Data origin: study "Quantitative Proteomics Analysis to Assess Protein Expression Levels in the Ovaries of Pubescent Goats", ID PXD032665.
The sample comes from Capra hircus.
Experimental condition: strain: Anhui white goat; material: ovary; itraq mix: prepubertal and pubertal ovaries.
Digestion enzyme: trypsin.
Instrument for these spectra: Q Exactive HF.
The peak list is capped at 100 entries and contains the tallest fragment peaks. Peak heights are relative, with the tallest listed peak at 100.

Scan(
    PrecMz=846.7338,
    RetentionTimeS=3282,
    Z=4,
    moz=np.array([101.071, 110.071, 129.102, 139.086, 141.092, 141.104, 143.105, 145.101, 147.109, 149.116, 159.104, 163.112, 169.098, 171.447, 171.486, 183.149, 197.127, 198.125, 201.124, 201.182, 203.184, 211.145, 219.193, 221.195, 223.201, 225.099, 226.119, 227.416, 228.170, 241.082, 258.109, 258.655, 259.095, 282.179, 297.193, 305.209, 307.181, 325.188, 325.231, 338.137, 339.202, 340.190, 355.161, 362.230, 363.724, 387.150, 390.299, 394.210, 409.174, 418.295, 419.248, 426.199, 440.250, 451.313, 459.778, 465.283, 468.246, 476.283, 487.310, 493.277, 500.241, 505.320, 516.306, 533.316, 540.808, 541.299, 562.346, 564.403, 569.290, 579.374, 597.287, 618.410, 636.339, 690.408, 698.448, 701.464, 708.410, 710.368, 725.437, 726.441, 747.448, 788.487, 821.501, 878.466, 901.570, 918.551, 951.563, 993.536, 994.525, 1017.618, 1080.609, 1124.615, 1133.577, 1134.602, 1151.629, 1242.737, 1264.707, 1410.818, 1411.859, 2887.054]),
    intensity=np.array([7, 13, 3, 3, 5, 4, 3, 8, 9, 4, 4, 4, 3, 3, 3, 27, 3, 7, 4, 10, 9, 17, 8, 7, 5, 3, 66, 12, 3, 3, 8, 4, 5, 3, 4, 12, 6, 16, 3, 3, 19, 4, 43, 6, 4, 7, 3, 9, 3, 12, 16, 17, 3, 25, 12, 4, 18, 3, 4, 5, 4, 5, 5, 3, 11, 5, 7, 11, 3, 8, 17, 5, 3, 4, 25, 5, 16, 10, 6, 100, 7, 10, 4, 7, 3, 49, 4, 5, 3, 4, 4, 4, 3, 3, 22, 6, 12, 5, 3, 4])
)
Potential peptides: {"(+304.21)-GGPPLPQEAIPLQEELPAPQVPIEQK(+304.21)": "high"}
Modified residues: an iTRAQ 8-plex tag on the N-terminus and an iTRAQ 8-plex tag on K26
Monoisotopic mass: 3382.8962 Da
Backbone bonds with an ion: 16 of 25
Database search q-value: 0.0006
Taxon: Capra hircus
Observed mass: 3382.906 Da
Peak labels: 451.313 (y1); 579.374 (y2); 708.410 (y3); 821.501 (y4); 918.551 (y5); 459.778 (y5++); 1017.618 (y6); 1242.737 (y8); 1410.818 (y10); 362.230 (b1); 419.248 (b2); 516.306 (b3); 726.441 (b5); 951.563 (b7); 1080.609 (b8); 1151.629 (b9); 1264.707 (b10); 562.346 (y2-NH3); 690.408 (y3-H2O); 1134.602 (b9-NH3); 698.448 (a5); 282.179 (internal AIP); 325.188 (internal PQV); 339.202 (internal LPQ); 355.161 (internal PQE); 387.150 (internal QEE); 493.277 (internal PAPQV); 597.287 (internal PLQEE); 710.368 (internal PLQEEL); 101.071 (Q immonium); 305.209 (whole tag)